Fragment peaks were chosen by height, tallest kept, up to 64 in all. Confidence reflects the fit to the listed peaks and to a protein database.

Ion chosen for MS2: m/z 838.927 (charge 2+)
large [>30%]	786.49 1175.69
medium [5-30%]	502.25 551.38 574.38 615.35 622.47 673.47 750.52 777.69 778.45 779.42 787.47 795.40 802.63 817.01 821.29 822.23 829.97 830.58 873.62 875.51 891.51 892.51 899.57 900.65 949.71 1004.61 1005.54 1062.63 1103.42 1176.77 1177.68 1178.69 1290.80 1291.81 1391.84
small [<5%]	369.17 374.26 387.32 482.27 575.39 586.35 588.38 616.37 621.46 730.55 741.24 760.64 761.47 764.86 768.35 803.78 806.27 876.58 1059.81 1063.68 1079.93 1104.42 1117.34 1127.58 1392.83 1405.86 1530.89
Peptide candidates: {"[Carbamidomethyl]-VETLDYLPGDEAGIK": "35%"}
Annotation: y8 = 786.49, b6 = 778.45, b7 = 891.51, y8 M+1 = 787.47, b5 = 615.35, y9 = 899.57, prec-H2O^2+ = 829.97, y11 = 1177.68, b6 M+1 = 779.42, y10 = 1062.63, y13 = 1391.84, y12 = 1290.80, b7 M+1 = 892.51, y12 M+1 = 1291.81, y9 M+1 = 900.65, a6 = 750.52, b7-H2O = 873.62, y11 M+1 = 1178.69, y10 M+1 = 1063.68, b3-H2O = 369.17, b3 = 387.32, b5 M+1 = 616.37, b4-H2O = 482.27, b14 = 1530.89, y13 M+1 = 1392.83

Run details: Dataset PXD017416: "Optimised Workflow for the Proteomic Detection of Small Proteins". Sample from Bacillus subtilis subsp. subtilis str. 168. Conditions of this sample: strain: 168 trp+; material: cells; extract: trypsin digest; method: LTQ Orbitrap Elite, CID. The protease here was trypsin. MS/MS fragmentation: CID. The fragment scans are low resolution (about ±0.5 m/z).